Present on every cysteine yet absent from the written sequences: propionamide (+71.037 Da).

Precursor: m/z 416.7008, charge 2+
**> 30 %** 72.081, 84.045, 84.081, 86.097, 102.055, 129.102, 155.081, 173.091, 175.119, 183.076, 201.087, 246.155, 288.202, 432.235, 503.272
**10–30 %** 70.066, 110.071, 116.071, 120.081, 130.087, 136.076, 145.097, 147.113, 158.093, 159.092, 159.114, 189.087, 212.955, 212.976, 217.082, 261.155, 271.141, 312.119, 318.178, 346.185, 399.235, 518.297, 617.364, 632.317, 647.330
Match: EAEAWAR - very high, 99%
Calculated monoisotopic mass: 831.3875 Da; Precursor error: -0.6 ppm; Matched intensity: 45%; Bonds covered: 5 of 6; Protein match: Small ribosomal subunit protein mS26 (MRPS26, Q3SZ86); Residues: 145-151; Measured neutral mass: 831.387 Da
Identified fragments:
175.119 → y1
246.155 → y2
102.055 → a1
432.235 → y3
183.076 → b2-H2O
503.272 → y4
173.091 → a2
84.045 → immonium E-H2O
201.087 → b2
159.092 → immonium W
312.119 → b3-H2O
158.093 → y1-NH3
632.317 → y5

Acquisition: Organism(s): Bos taurus. Sample conditions: strain: German Holstein; material: kidney cortex and medulla; medium: total mixed ration, 15% crude protein. The protease here was trypsin. What were the spectra measured on? Q Exactive HF.